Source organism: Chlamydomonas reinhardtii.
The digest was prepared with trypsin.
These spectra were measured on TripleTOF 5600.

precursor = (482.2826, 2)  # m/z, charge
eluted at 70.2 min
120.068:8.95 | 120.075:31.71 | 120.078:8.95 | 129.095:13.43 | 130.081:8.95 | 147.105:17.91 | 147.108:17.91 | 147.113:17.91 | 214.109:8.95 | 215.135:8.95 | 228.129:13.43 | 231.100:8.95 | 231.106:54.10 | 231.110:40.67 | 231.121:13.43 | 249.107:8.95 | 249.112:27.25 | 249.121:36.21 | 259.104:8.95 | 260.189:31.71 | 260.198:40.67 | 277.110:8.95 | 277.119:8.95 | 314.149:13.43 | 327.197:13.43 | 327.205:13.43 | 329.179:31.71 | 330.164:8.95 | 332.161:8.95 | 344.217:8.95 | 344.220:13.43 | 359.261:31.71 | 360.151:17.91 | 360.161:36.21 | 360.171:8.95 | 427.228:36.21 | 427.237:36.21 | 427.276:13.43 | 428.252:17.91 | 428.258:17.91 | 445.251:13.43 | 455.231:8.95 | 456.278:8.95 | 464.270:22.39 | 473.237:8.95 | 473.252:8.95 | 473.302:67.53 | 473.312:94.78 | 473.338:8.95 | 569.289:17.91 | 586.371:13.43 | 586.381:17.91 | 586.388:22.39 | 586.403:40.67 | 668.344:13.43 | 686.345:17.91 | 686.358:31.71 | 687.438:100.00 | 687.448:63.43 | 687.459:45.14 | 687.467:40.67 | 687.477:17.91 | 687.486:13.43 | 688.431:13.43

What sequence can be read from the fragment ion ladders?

Since the precursor at m/z 482.2826 has charge 2+, its neutral mass is 962.551 Da.

y series from the C-terminal end, starting value H2O + H+ (19.018):
y1 147.113: +128.095 = K
y2 260.198: +113.085 = L/I
y3 359.261: +99.063 = V
y4 473.312: +114.051 = N
y5 586.388: +113.076 = L/I
y6 687.438: +101.050 = T
From: last y ion; to: whole peptide (MH+); difference: 276.12 = a gap (could be E + F, in either order)

The steps fix <276.12>TLNVLK, where a mass stands for residues that they leave open. Mass does not tell L from I, so L stands for either.

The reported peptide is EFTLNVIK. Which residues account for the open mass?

The gap of 276.12 is EF, calculated 276.111.
Peptide mass: 962.544 Da (calculated).

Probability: 99%
Identified fragments:
120.078,imm(F)
147.113,y1
249.121,a2
259.104,b2-H2O
260.198,y2
277.119,b2
329.179,TLN internal
344.220,y6++
359.261,y3
360.151,b3-H2O
428.252,TLNV internal
456.278,y4-NH3
473.237,b4-H2O
473.312,y4
586.388,y5
686.345,b6-H2O
687.438,y6